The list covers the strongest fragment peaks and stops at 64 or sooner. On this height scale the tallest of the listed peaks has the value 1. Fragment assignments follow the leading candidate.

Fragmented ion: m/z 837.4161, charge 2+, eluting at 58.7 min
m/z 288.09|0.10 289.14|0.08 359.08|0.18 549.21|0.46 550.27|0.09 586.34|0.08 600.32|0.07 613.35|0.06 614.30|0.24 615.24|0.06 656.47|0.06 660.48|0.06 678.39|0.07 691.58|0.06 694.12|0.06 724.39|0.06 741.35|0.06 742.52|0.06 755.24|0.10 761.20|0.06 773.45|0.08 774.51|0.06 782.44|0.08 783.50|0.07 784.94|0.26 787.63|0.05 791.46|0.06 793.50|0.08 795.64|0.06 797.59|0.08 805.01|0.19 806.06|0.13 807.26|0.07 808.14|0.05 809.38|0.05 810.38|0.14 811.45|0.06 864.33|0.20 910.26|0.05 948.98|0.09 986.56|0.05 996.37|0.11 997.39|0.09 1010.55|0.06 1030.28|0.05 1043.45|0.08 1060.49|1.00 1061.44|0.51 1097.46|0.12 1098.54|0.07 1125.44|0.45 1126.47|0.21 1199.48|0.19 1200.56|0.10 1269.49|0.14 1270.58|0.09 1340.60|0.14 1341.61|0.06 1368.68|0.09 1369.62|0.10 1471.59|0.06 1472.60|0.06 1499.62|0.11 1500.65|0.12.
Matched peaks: 549.21 y5 | 678.39 y6 | 864.33 y7 | 1060.49 y9 | 1500.65 y13 | 359.08 b3 | 614.30 b5 | 810.38 b7 | 996.37 b8 | 1125.44 b9 | 1269.49 b11 | 1499.62 b13 | 1043.45 y9-NH3 | 1199.48 y10-NH3 | 1369.62 y12-NH3 | 586.34 a5 | 1097.46 a9 | 1340.60 a12 | 1471.59 a13 | 288.09 b2 or y2-H2O | 1368.68 b12 or y12-H2O | 550.27 y5 13C | 615.24 b5 13C | 811.45 b7 13C | 997.39 b8 13C | 1061.44 y9 13C | 1126.47 b9 13C | 1200.56 y10-NH3 13C | 1270.58 b11 13C
Best candidate: (+42.01)-MNAVRPVWESGVMR [high, 99%]
Calculated monoisotopic mass: 1672.8178 Da | Precursor mass error: -0.1 ppm | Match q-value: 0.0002 | Protein: Cytochrome P450 (TCDM_06603, V5AWA4) | Location: 1-14

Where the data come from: Material from Trypanosoma cruzi Dm28c was analysed. Peptides were generated by digestion with trypsin. The measurements were made on LTQ Orbitrap XL ETD. Expect fragment mass errors of up to 0.5 m/z.